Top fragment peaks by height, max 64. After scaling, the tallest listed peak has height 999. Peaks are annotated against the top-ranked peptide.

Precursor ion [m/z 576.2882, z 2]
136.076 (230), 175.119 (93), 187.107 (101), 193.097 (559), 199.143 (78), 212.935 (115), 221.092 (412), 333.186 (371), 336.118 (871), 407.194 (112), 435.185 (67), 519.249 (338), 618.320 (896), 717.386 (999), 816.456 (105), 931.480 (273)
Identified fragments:
- y1, 175.119
- y3, 333.186
- y5, 519.249
- y6, 618.320
- y7, 717.386
- y8, 816.456
- y9, 931.480
- b2, 221.092
- b3, 336.118
- b4, 435.185
- a2, 193.097
- a4, 407.194
- internal-VV, 199.143
- immonium Y, 136.076
Call: GYDVVVADSAR
Reliability: very strong, 99%
Alternative assignments: n/a
Molecular formula: C49H78N14O18 | Monoisotopic mass: 1150.5619 Da | Explained intensity: 96% | Cleavages seen: 7 of 10 | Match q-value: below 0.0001 | Precursor neutral mass: 1150.562 Da | Stretches of unproven order: G1-Y2, A7-D8, S9-A10

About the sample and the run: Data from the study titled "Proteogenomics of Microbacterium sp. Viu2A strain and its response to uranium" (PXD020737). The specimen is from Microbacterium sp. Sample details: strain: Viu2A. The peptides come from proteins digested with trypsin. Tandem mass spectra were obtained on Q Exactive HF.